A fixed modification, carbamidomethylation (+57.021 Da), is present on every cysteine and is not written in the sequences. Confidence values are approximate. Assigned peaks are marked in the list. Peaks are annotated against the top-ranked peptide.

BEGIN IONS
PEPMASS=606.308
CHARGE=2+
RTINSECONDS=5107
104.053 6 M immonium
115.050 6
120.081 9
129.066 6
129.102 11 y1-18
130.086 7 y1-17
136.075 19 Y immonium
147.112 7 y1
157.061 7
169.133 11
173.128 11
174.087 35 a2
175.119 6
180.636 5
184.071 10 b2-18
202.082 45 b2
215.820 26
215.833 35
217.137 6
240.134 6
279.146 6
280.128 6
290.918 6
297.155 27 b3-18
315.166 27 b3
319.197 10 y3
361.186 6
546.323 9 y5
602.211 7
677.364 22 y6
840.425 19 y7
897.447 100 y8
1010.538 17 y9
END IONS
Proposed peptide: NSIGYMNLATK
Conf.: 99%
PTMs: none | Elemental formula: C52H86N14O17S | Cleavages seen: 7 of 10 | Order not fixed by the main ion series: N1-S2, N7-L8, A9-T10

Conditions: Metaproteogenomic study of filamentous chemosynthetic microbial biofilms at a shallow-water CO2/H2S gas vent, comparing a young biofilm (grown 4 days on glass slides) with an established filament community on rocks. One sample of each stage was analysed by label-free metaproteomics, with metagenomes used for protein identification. Recorded for this sample: organism: microbial mat metagenome (Epsilon- and Gammaproteobacteria); material: filamentous microbial biofilm; setting: shallow-water marine gas vent, about 3 m depth; extract: total protein, Laemmli buffer and urea, in-gel trypsin digest; method: label-free nanoLC-MS/MS, C18, Q Exactive HF, data-dependent acquisition. Proteins were digested with trypsin.